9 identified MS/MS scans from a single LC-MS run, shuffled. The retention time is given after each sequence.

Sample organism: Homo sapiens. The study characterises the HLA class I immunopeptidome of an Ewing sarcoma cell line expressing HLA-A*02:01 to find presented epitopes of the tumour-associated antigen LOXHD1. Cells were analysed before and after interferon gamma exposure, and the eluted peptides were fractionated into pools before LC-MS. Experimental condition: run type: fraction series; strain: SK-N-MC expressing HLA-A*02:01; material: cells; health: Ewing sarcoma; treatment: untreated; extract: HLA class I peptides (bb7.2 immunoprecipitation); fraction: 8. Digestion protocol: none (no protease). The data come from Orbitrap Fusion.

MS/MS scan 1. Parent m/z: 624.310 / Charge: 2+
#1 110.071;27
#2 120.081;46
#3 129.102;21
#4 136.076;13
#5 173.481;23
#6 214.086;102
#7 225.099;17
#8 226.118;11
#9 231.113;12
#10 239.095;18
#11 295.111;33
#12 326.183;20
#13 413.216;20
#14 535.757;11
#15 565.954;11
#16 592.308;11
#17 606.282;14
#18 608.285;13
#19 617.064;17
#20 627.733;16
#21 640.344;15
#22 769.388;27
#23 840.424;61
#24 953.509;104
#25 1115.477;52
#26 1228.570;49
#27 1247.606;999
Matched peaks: 326.183 is y3+ | 413.216 is y4+ | 640.344 is y6+ | 769.388 is y7+ | 840.424 is y8+ | 953.509 is y9+ | 295.111 is b2+ | 231.113 is b2-CH4SO+ | 592.308 is precursor-CH4SO++ | 1247.606 is precursor+ | 110.071 is imm. H | 120.081 is imm. F
Leading candidate: FM[+15.9949]LAENISHGL - high
RT: 70.5 min

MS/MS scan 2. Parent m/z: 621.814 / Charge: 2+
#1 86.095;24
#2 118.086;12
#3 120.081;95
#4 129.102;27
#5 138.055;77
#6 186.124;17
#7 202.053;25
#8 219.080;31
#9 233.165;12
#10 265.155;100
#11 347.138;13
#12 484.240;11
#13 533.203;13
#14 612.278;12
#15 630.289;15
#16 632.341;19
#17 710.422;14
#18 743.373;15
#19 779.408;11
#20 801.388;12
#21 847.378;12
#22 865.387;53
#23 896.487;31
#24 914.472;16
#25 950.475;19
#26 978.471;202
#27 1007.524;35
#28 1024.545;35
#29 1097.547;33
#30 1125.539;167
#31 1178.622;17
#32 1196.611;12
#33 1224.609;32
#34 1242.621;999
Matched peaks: 118.086 is y1+ | 265.155 is y2+ | 710.422 is y6+ | 896.487 is y8+ | 1024.545 is y9+ | 219.080 is b2+ | 347.138 is b3+ | 533.203 is b5+ | 865.387 is b8+ | 978.471 is b9+ | 1125.539 is b10+ | 1007.524 is y9-NH3+ | 801.388 is b8-CH4SO+ | 847.378 is b8-H2O+ | 914.472 is b9-CH4SO+ | 950.475 is a9+ | 1097.547 is a10+ | 1242.621 is precursor+ | 86.095 is imm. L/I | 120.081 is imm. F
Leading candidate: AM[+15.9949]QGEGKFIFV - high
RT: 68.8 min

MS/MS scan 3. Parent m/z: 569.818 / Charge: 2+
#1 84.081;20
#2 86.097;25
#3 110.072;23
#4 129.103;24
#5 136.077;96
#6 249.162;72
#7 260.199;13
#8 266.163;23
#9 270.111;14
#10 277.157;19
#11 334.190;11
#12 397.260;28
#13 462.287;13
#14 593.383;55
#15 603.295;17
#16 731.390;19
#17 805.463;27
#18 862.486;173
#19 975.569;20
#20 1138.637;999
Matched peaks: 260.199 is y2+ | 397.260 is y3+ | 593.383 is y5+ | 805.463 is y7+ | 862.486 is y8+ | 975.569 is y9+ | 277.157 is b2+ | 249.162 is a2+ | 1138.637 is precursor+ | 270.111 is int. GPD | 334.190 is int. PVH | 462.287 is int. PVHK | 84.081 is imm. K-NH3 | 86.097 is imm. L/I | 110.072 is imm. H | 136.077 is imm. Y
Leading candidate: YLGPDPVHKL - high
RT: 46.0 min

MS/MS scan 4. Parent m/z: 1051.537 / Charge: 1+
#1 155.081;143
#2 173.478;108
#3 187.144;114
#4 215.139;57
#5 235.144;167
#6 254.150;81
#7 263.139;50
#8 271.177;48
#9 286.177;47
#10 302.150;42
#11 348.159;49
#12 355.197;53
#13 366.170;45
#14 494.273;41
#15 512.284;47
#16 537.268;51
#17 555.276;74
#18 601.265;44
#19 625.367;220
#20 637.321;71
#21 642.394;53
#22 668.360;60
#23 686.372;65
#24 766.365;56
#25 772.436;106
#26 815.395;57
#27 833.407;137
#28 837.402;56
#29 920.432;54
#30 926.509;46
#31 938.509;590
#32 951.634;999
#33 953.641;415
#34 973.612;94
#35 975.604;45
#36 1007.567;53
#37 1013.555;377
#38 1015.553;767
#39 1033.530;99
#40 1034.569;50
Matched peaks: 366.170 is y3+ | 637.321 is y6+ | 766.365 is y7+ | 837.402 is y8+ | 215.139 is b2+ | 286.177 is b3+ | 686.372 is b7+ | 833.407 is b8+ | 920.432 is b9+ | 348.159 is y3-H2O+ | 555.276 is b6-H2O+ | 668.360 is b7-H2O+ | 815.395 is b8-H2O+ | 187.144 is a2+ | 1033.530 is precursor-H2O+
Leading candidate: TLAETGLM[+15.9949]SL - high
RT: 74.2 min

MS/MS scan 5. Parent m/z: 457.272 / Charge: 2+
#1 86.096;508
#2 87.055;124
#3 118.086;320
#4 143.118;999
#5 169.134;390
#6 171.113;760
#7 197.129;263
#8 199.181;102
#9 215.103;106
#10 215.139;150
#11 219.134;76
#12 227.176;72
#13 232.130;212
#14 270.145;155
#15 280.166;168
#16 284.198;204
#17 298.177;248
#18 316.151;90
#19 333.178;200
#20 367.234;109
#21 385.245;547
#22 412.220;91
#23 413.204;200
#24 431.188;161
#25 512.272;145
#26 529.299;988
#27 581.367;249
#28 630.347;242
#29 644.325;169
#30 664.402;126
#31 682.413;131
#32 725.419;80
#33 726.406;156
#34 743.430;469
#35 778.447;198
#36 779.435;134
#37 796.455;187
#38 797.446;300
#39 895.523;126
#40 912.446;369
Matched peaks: 118.086 is y1+ | 232.130 is y2+ | 333.178 is y3+ | 529.299 is y5+ | 630.347 is y6+ | 743.430 is y7+ | 171.113 is b2+ | 284.198 is b3+ | 385.245 is b4+ | 581.367 is b6+ | 682.413 is b7+ | 796.455 is b8+ | 215.103 is y2-NH3+ | 316.151 is y3-NH3+ | 512.272 is y5-NH3+ | 725.419 is y7-H2O+ | 726.406 is y7-NH3+ | 367.234 is b4-H2O+ | 664.402 is b7-H2O+ | 778.447 is b8-H2O+ | 779.435 is b8-NH3+ | 143.118 is a2+ | 169.134 is int. PV-CO | 197.129 is int. PV | 215.139 is int. LT | 280.166 is int. TPV-H2O | 298.177 is int. TPV | 412.220 is int. PVTN | 86.096 is imm. L/I | 87.055 is imm. N
Leading candidate: AVLTPVTNV - high
RT: 67.0 min

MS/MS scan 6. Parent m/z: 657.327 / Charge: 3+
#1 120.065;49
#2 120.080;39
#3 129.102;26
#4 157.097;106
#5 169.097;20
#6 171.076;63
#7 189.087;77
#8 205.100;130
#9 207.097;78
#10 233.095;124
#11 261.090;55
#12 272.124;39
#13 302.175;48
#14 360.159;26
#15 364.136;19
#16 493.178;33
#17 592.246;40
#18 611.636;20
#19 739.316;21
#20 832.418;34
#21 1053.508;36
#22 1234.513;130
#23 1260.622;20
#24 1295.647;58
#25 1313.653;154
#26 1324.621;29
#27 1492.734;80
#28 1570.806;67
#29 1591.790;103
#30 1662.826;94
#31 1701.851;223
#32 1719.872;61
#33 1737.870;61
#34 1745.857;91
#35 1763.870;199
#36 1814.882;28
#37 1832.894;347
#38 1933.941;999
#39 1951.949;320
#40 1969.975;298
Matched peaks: 120.065 is y1+ | 207.097 is y2+ | 1737.870 is y16+ | 233.095 is b2+ | 364.136 is b3+ | 493.178 is b4+ | 592.246 is b5+ | 739.316 is b6+ | 1324.621 is b11+ | 1591.790 is b14+ | 1662.826 is b15+ | 1763.870 is b16+ | 189.087 is y2-H2O+ | 1719.872 is y16-H2O+ | 1745.857 is b16-H2O+ | 1832.894 is b17-H2O+ | 205.100 is a2+ | 360.159 is int. MEV | 120.080 is imm. F
Leading candidate: TMMEVFLQEKSPAVATST - high
RT: 81.3 min

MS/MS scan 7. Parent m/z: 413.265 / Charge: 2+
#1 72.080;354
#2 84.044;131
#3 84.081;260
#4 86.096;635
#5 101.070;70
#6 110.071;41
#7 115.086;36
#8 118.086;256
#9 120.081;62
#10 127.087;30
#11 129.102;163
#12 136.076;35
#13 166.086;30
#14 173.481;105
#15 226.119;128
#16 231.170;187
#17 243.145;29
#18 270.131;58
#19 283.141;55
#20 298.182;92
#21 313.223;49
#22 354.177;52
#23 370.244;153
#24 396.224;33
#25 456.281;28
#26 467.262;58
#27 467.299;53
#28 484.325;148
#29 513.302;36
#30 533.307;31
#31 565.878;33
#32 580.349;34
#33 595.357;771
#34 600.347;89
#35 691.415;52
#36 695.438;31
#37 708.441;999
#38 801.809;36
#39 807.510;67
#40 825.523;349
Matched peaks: 118.086 is y1+ | 231.170 is y2+ | 456.281 is y4+ | 513.302 is y5+ | 313.223 is b3+ | 370.244 is b4+ | 467.299 is b5+ | 595.357 is b6+ | 298.182 is b6++ | 708.441 is b7+ | 691.415 is b7-NH3+ | 825.523 is precursor+ | 226.119 is int. PQ | 283.141 is int. GPQ | 354.177 is int. AGPQ | 396.224 is int. GPQL | 72.080 is imm. V | 84.044 is imm. Q-NH3 | 84.081 is imm. K-NH3 | 86.096 is imm. L/I | 101.070 is imm. Q
Leading candidate: KLAGPQLV - high
RT: 48.2 min

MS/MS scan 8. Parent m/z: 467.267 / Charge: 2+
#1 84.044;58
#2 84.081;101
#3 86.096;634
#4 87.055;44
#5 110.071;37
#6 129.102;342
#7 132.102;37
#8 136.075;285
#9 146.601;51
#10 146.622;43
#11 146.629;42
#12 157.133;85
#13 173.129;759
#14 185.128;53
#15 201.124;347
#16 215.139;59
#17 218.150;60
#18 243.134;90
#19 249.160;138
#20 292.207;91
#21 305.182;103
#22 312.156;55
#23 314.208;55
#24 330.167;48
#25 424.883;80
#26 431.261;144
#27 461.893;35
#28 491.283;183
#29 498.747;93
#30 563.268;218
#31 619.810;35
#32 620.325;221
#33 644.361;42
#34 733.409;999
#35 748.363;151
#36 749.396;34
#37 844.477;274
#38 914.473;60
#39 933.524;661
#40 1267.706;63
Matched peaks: 218.150 is y2+ | 305.182 is y3+ | 491.283 is y5+ | 620.325 is y6+ | 733.409 is y7+ | 201.124 is b2+ | 314.208 is b3+ | 844.477 is b8+ | 173.129 is a2+ | 933.524 is precursor+ | 215.139 is int. LE-CO | 243.134 is int. LE | 312.156 is int. LES-H2O | 330.167 is int. LES | 84.044 is imm. E-H2O | 84.081 is imm. K-NH3 | 86.096 is imm. L/I
Leading candidate: SILESVSKA - high
RT: 49.4 min

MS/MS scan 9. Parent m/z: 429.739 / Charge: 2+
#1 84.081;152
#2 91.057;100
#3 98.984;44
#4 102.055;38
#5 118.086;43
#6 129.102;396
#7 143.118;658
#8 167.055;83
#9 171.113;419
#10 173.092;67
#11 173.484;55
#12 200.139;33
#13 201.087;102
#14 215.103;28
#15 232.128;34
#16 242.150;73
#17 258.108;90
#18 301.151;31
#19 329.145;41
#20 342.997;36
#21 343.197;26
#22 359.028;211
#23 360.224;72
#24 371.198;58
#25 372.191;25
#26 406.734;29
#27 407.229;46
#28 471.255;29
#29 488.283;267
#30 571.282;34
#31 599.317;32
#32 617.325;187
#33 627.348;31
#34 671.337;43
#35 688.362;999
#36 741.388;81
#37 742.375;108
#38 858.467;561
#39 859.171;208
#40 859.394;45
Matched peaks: 118.086 is y1+ | 232.128 is y2+ | 360.224 is y3+ | 488.283 is y5+ | 617.325 is y6+ | 688.362 is y7+ | 171.113 is b2+ | 242.150 is b3+ | 627.348 is b7+ | 741.388 is b8+ | 215.103 is y2-NH3+ | 343.197 is y3-NH3+ | 471.255 is y5-NH3+ | 599.317 is y6-H2O+ | 671.337 is y7-NH3+ | 143.118 is a2+ | 858.467 is precursor+ | 173.092 is int. AE-CO | 200.139 is int. AK | 201.087 is int. AE | 258.108 is int. AEG | 329.145 is int. AEGA | 84.081 is imm. K-NH3 | 102.055 is imm. E
Leading candidate: AVAEGAKNV - high
RT: 21.6 min